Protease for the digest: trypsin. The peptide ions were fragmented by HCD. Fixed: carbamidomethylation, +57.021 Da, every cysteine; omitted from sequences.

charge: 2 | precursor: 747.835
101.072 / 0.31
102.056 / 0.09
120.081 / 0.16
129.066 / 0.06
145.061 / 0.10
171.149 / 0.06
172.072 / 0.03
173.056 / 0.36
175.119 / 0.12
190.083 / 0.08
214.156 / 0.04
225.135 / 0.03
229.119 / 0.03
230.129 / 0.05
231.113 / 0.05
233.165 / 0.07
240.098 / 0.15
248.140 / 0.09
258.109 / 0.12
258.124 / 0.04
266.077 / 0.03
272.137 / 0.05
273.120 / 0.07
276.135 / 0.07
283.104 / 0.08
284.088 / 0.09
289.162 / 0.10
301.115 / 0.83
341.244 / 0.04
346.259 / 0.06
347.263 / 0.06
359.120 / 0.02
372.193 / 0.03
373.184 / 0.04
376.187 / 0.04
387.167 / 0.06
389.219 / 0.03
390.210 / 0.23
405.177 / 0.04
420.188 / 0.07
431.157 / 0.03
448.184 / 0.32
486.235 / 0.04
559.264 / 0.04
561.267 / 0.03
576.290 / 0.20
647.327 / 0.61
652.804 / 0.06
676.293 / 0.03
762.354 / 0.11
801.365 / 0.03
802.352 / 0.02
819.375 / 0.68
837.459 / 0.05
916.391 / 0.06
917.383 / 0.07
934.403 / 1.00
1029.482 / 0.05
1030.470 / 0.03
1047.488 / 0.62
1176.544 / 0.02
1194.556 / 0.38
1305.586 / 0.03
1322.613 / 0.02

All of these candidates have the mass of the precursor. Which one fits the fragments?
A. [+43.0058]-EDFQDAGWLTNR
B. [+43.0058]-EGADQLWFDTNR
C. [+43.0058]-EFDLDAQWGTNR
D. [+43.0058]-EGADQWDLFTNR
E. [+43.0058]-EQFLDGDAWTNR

Option E: [+43.0058]-EQFLDGDAWTNR. Ion types: b and y; matched: 5 for A, 7 for B, 5 for C, 7 for D and 16 for E.

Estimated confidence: high, 90%
Peak annotations:
- 934.403: y8
- 301.115: b2
- 819.375: y7
- 1047.488: y9
- 647.327: y5
- 1194.556: y10
- 173.056: b1
- 448.184: b3
- 101.072: Imm-Q
- 390.210: y3
- 576.290: y4
- 120.081: Imm-F
- 175.119: y1
- 762.354: y6
- 145.061: a1
- 289.162: y2
- 248.140: internal-QF-CO
- 284.088: b2-NH3
- 102.056: Imm-E
- 283.104: b2-H2O
- 273.120: a2
- 276.135: internal-QF
- 420.188: a3
- 917.383: y8-NH3
- 652.804: y11-H2O++
- 916.391: y8-H2O
- 1029.482: y9-H2O
- 230.129: internal-AW-CO
- 272.137: y2-NH3
- 373.184: y3-NH3
- 258.124: internal-AW
- 559.264: y4-NH3
- 376.187: internal-FLD
- 431.157: b3-NH3
- 389.219: internal-QFL
- 676.293: b5
- 1030.470: y9-NH3
- 1305.586: y11-NH3
- 801.365: y7-H2O
- 561.267: b4
- 229.119: internal-LD
- 802.352: y7-NH3
- 1322.613: y11
- 1176.544: y10-H2O
- 359.120: internal-DGDA